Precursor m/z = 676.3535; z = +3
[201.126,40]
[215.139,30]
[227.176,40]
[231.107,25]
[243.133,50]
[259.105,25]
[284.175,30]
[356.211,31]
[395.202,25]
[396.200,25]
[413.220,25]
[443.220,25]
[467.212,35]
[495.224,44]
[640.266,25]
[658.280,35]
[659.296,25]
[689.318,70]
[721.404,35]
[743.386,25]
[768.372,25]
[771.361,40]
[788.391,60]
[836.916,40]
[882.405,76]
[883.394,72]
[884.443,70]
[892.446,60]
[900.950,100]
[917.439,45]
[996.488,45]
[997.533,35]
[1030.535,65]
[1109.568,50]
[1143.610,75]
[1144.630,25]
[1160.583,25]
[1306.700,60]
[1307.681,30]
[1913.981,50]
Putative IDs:
  IIEEVHYLIEVFEEHK	near certain, 99%
Modified residues: none | Molecular formula: C95H143N21O28 | Theoretical neutral mass: 2026.0411 Da | Precursor mass error: -1.2 ppm | Bond coverage: 10 of 15 | Order not fixed by the main ion series: E4-Y7, F12-E13, H15-K16
Assigned peaks: 215.139 int. IE-CO; 227.176 b2+; 243.133 int. IE; 284.175 y2+; 356.211 b3+; 395.202 y3-H2O+; 413.220 y3+; 495.224 int. EEVH; 689.318 y5+; 771.361 y6-NH3+; 788.391 y6+; 884.443 b7+; 892.446 y14-NH3++; 900.950 y14++; 917.439 y7+; 997.533 b8+; 1030.535 y8+; 1143.610 y9+; 1913.981 y15+

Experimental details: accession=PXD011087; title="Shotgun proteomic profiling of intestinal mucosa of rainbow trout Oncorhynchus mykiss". The sample analysed here came from Oncorhynchus mykiss. Protease used: trypsin. Instrument | TripleTOF 5600.